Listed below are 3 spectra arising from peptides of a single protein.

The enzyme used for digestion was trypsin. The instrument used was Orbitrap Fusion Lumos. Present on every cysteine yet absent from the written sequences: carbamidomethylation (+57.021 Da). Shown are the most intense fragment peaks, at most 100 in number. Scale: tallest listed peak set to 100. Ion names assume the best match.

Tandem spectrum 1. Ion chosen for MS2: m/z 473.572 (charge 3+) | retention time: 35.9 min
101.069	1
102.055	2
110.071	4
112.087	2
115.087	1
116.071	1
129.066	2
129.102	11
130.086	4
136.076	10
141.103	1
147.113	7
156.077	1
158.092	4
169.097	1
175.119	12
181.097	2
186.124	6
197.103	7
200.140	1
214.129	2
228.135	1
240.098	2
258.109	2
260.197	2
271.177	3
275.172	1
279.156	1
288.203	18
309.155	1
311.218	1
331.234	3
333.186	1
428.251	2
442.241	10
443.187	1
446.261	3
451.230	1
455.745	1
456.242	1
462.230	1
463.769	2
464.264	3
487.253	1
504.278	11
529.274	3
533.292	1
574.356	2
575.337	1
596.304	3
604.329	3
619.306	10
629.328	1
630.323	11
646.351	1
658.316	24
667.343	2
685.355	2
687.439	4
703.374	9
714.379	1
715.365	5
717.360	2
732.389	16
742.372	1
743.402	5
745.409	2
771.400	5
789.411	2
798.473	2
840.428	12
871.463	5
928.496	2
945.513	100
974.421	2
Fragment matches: 102.055: imm. E, 110.071: imm. H, 112.087: imm. R-17, 136.076: imm. Y, 158.092: y1-17, 175.119: y1, 279.156: y5-18^2, 333.186: y3, 462.230: y4, 619.306: y12-18^2, 629.328: y6-17, 646.351: y6, 685.355: y7-18, 703.374: y7, 840.428: y8
Rank 1: YQSTVHGAIETGR
Confidence: 99%
Further peaks fit a co-eluting peptide: GRLDSELR, charge 2, m/z 473.26; its peaks: 214.129: b2, 288.203: y2, 442.241: b4, 504.278: y4, 529.274: b5, 658.316: b6, 732.389: y6, 771.400: b7

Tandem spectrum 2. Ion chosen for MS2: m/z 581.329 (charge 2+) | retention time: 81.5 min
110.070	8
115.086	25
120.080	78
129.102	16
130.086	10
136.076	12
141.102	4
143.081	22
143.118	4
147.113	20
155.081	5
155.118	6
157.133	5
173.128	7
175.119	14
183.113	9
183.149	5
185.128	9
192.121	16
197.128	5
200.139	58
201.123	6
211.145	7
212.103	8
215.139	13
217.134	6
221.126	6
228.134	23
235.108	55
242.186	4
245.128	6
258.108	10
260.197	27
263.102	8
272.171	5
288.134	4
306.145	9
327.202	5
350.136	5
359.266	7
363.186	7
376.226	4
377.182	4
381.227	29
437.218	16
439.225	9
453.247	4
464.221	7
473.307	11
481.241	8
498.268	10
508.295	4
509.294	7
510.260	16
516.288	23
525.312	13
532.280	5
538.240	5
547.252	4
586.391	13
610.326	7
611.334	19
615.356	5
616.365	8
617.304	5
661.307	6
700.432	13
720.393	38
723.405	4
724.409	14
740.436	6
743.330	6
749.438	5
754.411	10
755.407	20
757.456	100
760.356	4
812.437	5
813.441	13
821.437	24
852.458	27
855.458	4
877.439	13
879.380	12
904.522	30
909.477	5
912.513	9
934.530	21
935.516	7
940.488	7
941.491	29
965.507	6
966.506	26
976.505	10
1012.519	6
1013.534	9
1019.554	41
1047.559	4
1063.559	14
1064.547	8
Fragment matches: 120.080: imm. F, 129.102: y1-18, 130.086: y1-17, 147.113: y1, 200.139: a2, 228.134: b2, 363.186: y3, 510.260: y4, 720.393: y6, 821.437: y7, 934.530: y8
Rank 1: NIITPLFSEK
Confidence: 99%
Further peaks fit a co-eluting peptide: AADFGNLNVLK, charge 2, m/z 581.32; its peaks: 143.081: b2, 258.108: b3, 260.197: y2, 359.266: y3, 473.307: y4, 586.391: y5, 700.432: y6, 757.456: y7, 904.522: y8, 1019.554: y9

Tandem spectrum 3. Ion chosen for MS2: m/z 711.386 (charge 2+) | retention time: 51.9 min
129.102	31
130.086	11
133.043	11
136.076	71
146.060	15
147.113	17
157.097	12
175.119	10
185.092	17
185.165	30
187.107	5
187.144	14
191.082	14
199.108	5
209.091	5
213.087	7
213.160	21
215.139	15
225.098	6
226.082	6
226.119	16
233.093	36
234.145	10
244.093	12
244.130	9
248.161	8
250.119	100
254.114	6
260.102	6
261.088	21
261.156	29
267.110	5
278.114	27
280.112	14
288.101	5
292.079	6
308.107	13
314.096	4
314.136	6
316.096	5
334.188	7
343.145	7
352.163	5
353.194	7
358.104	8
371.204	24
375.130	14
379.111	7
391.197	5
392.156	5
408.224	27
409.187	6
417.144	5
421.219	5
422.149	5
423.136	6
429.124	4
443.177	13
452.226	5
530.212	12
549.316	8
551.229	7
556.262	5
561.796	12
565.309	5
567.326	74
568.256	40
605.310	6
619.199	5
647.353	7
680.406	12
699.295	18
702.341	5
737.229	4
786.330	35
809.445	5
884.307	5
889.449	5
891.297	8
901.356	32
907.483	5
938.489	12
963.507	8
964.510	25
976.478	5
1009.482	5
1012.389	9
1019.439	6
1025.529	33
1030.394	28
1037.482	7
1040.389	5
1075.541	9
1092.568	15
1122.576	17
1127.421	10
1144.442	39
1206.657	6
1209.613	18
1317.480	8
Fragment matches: 129.102: y1-18, 130.086: y1-17, 147.113: y1, 185.165: a2, 213.160: b2, 234.145: y2, 314.136: int PSE, 334.188: int PVH, 353.194: y3-18, 371.204: y3, 421.219: int PVHS, 443.177: int PSEE, 549.316: y5-18, 556.262: int PSEEI, 561.796: y10^2, 567.326: y5, 605.310: y11^2, 680.406: y6, 809.445: y7, 938.489: y8, 1025.529: y9, 1122.576: y10, 1209.613: y11
Rank 1: LVSPSEEIPVHSK
Confidence: 99%
Further peaks fit a co-eluting peptide: NYNEDSMCFNK, charge 2, m/z 711.28; its peaks: 261.156: y2, 278.114: b2, 392.156: b3, 408.224: y3, 568.256: y4, 699.295: y5, 786.330: y6, 901.356: y7, 1030.394: y8, 1144.442: y9

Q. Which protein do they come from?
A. Amine oxidase domain-containing protein (g.29359, A0A1B6FJZ1, Cuerna arida).

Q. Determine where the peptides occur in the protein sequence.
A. LVSPSEEIPVHSK (211-223), NIITPLFSEK (309-318), YQSTVHGAIETGR (449-461).

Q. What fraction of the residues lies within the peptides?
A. 36 of the 474 residues, or 8%.